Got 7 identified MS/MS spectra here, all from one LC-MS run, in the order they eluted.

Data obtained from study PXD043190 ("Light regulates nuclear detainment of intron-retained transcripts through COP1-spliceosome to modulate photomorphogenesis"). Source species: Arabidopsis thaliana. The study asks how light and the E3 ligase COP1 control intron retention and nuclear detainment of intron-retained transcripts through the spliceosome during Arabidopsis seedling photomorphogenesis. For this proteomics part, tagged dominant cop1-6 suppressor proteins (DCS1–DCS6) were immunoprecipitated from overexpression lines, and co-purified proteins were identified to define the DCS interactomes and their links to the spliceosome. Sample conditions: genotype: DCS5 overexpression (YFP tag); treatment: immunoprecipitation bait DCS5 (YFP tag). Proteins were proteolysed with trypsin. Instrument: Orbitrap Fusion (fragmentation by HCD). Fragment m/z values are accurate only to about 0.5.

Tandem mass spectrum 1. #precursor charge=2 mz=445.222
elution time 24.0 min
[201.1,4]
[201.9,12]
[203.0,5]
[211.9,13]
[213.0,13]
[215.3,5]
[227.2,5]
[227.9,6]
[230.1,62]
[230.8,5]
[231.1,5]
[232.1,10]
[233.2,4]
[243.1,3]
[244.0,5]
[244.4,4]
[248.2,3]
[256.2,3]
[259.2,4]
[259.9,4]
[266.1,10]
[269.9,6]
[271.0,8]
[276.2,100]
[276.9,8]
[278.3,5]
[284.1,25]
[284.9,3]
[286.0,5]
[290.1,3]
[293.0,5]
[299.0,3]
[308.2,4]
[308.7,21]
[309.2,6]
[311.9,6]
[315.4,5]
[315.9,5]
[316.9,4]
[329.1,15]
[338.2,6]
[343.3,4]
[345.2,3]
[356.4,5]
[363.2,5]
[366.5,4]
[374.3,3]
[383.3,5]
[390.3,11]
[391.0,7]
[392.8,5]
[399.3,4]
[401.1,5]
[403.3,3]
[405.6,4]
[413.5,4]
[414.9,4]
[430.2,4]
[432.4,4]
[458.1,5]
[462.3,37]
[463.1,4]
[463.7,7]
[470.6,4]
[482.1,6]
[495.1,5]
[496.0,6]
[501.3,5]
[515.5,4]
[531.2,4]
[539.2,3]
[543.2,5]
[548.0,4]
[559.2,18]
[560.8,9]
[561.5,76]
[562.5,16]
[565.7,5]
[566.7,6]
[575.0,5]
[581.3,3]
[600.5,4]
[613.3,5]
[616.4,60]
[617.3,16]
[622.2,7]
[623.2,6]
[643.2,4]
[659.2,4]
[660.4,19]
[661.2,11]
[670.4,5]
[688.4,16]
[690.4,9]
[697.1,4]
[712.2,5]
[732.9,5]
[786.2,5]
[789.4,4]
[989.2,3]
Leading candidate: DNVVADTR
Posterior probability: 98%
What each peak is: y2 276.2 | y5 561.5 | b2 230.1 | y4 462.3 | y6 660.4 | y5 iso1 562.5 | b3 329.1 | b2-NH3 213.0 | b2-H2O 211.9 | a2 201.9 | y4++ 232.1

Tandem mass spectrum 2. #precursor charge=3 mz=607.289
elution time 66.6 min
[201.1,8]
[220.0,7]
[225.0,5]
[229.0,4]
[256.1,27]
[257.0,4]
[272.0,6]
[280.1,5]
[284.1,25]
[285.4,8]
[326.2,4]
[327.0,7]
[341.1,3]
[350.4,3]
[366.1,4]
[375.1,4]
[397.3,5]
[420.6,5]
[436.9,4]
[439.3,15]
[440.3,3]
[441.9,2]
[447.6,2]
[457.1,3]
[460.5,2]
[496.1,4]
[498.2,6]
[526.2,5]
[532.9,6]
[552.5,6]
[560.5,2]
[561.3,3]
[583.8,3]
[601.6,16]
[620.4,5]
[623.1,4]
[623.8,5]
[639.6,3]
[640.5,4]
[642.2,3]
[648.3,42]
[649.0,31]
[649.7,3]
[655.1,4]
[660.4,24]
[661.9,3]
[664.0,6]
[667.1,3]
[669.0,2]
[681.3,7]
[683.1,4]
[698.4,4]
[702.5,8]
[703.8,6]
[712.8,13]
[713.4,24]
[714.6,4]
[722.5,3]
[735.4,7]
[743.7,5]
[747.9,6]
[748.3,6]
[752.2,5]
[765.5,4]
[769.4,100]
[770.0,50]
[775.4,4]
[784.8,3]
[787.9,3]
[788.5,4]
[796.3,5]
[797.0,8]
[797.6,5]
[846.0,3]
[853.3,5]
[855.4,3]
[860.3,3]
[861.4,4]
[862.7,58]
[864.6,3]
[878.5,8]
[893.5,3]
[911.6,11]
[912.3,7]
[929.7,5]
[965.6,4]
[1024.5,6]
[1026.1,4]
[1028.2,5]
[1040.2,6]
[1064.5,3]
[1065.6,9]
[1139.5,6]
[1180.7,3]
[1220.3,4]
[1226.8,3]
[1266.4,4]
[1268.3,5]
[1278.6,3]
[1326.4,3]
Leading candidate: IDPMHSDLDDEILGLH
Posterior probability: 85%
What each peak is: precursor-H2O+++ 601.6 | y4 439.3 | y8 911.6 | a2 201.1 | y5 552.5 | y4 iso1 440.3 | b4 457.1

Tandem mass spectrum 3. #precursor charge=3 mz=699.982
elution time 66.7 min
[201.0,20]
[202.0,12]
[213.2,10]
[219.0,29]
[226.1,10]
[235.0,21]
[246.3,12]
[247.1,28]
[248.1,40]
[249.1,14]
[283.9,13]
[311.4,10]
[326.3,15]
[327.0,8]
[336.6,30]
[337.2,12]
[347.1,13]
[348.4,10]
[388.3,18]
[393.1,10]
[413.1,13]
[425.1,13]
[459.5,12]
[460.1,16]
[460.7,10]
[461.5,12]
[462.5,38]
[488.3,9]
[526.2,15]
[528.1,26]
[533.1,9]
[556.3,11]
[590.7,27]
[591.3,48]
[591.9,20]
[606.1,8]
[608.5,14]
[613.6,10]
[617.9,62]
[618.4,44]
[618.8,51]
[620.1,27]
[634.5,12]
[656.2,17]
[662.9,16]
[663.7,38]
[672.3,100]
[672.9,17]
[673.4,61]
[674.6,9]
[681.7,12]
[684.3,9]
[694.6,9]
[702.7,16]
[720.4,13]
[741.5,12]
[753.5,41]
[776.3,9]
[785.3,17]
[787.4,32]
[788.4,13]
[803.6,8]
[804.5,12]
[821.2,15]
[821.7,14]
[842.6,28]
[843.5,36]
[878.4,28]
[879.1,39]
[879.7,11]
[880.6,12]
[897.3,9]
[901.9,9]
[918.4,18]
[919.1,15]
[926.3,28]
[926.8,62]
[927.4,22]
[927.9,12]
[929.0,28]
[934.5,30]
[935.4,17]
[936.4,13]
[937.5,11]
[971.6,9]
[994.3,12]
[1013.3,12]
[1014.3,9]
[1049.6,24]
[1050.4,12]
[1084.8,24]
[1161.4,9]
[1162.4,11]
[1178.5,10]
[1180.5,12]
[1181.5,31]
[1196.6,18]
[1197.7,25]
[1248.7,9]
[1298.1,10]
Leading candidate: MDPADEDKFDFDPLDVTK
Posterior probability: 99%
What each peak is: y6 672.3 | y16+++ 617.9 | y16++ 926.8 | y2 248.1 | y7 787.4 | y8 934.5 | y6++ 336.6 | a2 219.0 | y15++ 878.4 | y14++ 842.6 | b2 247.1 | y9 1049.6 | y10 1196.6 | y8 iso1 935.4 | y11++ 662.9 | y7 iso1 788.4 | y3 347.1 | y12++ 720.4

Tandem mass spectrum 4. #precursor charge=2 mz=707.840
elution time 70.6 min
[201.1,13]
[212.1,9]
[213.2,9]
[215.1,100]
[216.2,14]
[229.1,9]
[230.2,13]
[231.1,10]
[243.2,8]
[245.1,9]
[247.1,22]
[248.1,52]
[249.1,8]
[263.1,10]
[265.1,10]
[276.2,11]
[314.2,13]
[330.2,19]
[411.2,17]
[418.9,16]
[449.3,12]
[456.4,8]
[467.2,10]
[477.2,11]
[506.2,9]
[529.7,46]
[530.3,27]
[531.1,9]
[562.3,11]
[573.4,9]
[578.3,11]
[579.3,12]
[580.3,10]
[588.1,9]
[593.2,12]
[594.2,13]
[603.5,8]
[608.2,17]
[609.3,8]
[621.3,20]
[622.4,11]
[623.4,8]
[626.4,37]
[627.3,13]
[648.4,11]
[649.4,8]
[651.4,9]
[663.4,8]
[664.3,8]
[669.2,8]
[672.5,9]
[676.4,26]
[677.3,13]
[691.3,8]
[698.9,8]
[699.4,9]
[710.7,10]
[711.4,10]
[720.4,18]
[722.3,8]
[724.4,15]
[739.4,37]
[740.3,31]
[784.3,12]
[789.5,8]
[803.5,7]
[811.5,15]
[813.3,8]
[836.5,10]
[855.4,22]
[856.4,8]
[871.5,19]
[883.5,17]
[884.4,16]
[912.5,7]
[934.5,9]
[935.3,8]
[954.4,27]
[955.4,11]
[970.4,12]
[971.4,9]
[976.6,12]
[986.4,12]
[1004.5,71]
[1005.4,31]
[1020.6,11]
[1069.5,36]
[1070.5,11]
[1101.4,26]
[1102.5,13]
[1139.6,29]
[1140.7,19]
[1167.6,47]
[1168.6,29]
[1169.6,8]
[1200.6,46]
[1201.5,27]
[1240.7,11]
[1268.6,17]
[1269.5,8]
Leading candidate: TIVDDFKDYADL
Posterior probability: 99%
What each peak is: b2 215.1 | y10 1200.6 | y10 iso1 1201.5 | y9 1101.4 | y2 247.1 | y7 871.5 | b4-H2O 411.2 | y6 724.4 | y9 iso1 1102.5 | b3 314.2 | y8 986.4 | y2-H2O 229.1 | b8 934.5 | precursor-H2O++ 698.9 | b6 691.3 | a6 663.4

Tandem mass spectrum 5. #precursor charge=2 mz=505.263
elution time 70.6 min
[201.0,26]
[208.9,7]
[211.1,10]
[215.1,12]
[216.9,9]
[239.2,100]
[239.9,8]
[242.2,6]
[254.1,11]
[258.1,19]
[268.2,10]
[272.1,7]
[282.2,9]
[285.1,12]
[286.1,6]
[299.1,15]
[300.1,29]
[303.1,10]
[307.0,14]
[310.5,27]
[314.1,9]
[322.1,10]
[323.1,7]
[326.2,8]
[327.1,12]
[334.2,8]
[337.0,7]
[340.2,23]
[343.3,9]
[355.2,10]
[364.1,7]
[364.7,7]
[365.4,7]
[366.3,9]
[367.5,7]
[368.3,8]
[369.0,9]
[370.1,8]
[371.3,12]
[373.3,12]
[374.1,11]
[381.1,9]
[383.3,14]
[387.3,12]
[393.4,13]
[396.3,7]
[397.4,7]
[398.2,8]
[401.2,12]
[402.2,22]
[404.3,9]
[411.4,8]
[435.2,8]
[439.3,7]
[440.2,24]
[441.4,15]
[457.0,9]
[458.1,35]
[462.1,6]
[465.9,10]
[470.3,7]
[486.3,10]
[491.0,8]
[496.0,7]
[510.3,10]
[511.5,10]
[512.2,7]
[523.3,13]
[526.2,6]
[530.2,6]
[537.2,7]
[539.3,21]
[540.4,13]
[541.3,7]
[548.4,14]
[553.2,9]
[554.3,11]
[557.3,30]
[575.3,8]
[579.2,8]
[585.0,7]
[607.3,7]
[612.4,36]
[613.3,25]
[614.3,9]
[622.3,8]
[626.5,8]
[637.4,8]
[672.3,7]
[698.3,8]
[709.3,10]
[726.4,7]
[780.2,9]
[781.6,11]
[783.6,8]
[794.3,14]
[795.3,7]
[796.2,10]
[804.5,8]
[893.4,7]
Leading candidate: VSLADALTGY
Posterior probability: 99%
What each peak is: y2 239.2 | b6 557.3 | b3 300.1 | y3 340.2 | b6-H2O 539.3 | b4 371.3 | b5 486.3 | b3-H2O 282.2 | a4 343.3 | y4-H2O 435.2

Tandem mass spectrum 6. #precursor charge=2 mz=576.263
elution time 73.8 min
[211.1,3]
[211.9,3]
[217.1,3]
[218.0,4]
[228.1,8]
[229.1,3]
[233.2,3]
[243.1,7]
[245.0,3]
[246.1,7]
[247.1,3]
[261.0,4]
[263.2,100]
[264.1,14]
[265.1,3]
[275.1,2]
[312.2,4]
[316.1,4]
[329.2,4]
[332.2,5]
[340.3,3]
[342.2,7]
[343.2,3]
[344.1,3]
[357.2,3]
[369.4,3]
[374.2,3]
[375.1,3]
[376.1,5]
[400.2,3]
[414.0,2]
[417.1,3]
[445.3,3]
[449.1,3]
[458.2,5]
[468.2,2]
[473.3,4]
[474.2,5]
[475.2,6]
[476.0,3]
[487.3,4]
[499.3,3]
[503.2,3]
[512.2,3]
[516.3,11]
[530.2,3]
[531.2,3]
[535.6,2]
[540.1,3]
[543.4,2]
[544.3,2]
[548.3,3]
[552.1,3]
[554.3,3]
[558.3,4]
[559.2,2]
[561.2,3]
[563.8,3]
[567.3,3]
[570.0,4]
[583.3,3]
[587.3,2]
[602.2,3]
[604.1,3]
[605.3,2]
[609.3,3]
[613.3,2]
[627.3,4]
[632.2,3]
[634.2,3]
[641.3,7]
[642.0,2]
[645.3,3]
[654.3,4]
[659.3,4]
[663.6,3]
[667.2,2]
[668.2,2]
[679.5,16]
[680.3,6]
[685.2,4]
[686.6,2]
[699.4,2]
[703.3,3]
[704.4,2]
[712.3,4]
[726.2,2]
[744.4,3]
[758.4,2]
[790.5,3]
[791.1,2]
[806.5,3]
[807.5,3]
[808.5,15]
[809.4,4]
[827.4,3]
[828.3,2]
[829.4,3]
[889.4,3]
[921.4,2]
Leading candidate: VQNMETWPF
Posterior probability: 98%
What each peak is: y2 263.2 | y5 679.5 | b2 228.1 | b3 342.2 | y5 iso1 680.3 | b4 473.3 | b7 889.4 | b2-NH3 211.1 | b5 602.2 | b6 703.3

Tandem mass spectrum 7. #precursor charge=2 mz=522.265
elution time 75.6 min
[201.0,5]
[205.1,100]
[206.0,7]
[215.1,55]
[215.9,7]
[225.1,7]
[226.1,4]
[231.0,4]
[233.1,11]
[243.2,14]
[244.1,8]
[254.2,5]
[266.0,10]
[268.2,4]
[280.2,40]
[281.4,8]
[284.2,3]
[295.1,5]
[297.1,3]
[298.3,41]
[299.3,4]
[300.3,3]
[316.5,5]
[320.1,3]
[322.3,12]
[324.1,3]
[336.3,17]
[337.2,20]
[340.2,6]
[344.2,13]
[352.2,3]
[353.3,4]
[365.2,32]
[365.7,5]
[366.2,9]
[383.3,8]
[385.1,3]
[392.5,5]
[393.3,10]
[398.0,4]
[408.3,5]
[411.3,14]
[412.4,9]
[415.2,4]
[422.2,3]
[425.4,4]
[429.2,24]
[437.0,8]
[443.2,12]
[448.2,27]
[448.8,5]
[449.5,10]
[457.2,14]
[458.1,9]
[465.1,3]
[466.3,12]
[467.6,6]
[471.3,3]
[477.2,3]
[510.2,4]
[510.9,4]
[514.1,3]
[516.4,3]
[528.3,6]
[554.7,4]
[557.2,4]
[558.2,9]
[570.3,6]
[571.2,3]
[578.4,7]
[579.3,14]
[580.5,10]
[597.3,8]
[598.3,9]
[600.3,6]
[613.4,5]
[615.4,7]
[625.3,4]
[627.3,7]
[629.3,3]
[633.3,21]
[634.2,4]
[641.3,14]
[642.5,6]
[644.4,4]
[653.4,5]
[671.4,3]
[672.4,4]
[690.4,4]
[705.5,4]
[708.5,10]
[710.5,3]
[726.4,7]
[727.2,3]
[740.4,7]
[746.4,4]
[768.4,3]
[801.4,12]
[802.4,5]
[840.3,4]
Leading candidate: ELPAPVTMW
Posterior probability: 98%
What each peak is: y1 205.1 | a2 215.1 | y5 633.3 | y2 336.3 | b2 243.2 | b4 411.3 | y7 801.4 | b7 708.5 | b4-H2O 393.3 | b2-H2O 225.1 | b3 340.2 | y7 iso1 802.4 | b7-H2O 690.4 | y5 iso1 634.2